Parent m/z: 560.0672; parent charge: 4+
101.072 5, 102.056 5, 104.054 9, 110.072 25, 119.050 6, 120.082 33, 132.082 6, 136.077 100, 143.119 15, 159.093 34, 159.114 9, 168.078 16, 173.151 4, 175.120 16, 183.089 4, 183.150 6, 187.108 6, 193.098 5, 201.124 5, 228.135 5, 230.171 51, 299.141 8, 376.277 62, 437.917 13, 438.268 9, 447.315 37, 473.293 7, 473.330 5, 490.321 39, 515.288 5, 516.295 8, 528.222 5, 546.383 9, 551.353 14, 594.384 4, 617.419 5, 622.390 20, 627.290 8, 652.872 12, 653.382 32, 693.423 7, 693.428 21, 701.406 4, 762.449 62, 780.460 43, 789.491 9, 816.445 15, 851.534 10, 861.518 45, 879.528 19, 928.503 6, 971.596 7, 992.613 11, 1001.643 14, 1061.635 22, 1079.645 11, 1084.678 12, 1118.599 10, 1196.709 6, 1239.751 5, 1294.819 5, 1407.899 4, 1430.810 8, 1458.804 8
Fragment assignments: imm H (110.072) | imm Y (136.077) | imm W (159.093) | internal-SV-CO (159.114) | internal-SV (187.108) | internal-IS (201.124) | tag ion (230.171) | y1 (376.277) | b2 (438.268) | y2-NH3 (473.293) | y2 (490.321) | b3 (551.353) | b4 (622.390) | b11-H2O 2+ (652.872) | y3 (653.382) | b5 (693.423) | b6-H2O (762.449) | b6 (780.460) | y4 (816.445) | a7 (851.534) | b7-H2O (861.518) | b7 (879.528) | b8 (992.613) | b9-H2O (1061.635) | b9 (1079.645)
Proposed sequence: [+229.1629]-AHLAASVISWGVYYNK[+229.1629]
Match confidence: 99%
Modifications: a TMT 6/10/11-plex tag on the N-terminus and a TMT 6/10/11-plex tag on K16
Molecular formula: C100[13C]8H163N23[15N]2O26
Matched intensity: 65%
Backbone bonds with an ion: 12 of 15
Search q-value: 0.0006
From protein: ABC-type transporter, periplasmic component (H16_A0935, Q0KD40)
Protein positions: 270-285
Organism: Cupriavidus necator
Neutral mass: 2236.240 Da

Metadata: Sample source (organism): Cupriavidus necator H16. The study examines how Cupriavidus necator H16 responds to nitrogen limitation, which induces PHA bioplastic production. Cells were grown 48 h in minimal gluconate medium with full or limited ammonium. They were compared by expression proteomics and by TMT-labelled thermal proteome profiling of intact cells across a heat gradient. Sample details: strain: H16; material: cells. Digest: trypsin. Which instrument? Q Exactive. Fragment m/z values are singly charged equivalents where a charge could be assigned, and as recorded otherwise.